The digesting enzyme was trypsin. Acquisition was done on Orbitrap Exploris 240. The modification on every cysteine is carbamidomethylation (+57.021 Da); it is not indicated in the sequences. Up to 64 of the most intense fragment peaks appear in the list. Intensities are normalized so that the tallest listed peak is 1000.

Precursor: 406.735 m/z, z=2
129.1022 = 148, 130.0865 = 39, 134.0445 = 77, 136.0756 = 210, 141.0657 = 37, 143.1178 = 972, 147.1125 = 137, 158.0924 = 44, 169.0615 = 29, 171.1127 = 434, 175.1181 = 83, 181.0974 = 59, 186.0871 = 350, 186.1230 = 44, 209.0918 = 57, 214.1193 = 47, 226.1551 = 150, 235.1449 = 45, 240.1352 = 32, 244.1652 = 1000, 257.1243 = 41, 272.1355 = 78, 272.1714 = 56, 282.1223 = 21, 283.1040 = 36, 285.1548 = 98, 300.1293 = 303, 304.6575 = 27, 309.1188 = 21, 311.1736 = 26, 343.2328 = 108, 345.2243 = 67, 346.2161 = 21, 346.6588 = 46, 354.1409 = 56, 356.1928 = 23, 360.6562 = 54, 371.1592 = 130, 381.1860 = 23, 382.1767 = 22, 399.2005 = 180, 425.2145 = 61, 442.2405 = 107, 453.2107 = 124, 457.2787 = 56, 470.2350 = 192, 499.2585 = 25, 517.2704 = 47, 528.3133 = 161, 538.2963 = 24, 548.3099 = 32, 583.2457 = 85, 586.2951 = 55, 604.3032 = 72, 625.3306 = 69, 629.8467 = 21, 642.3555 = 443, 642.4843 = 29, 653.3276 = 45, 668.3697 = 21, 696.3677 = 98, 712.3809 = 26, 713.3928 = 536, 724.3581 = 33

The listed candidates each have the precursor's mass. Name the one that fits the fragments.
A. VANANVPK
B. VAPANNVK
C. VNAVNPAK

Option: A; peptide: VANANVPK. For the b and y ions, the match counts are 11 for A, 4 for B and 5 for C.

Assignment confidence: 99%
Peak annotations: 147.1125: y1, 244.1652: y2, 343.2328: y3, 457.2787: y4, 528.3133: y5, 642.3555: y6, 713.3928: y7, 171.1127: b2, 285.1548: b3, 356.1928: b4, 470.2350: b5, 129.1022: y1-H2O, 130.0865: y1-NH3, 226.1551: y2-H2O, 625.3306: y6-NH3, 696.3677: y7-NH3, 453.2107: b5-NH3, 143.1178: a2, 442.2405: a5, 158.0924: internal-AN-CO, 186.0871: internal-AN, 186.1230: internal-NV-CO, 214.1193: internal-NV, 257.1243: internal-ANA, 300.1293: internal-NAN, 311.1736: internal-NVP, 399.2005: internal-NANV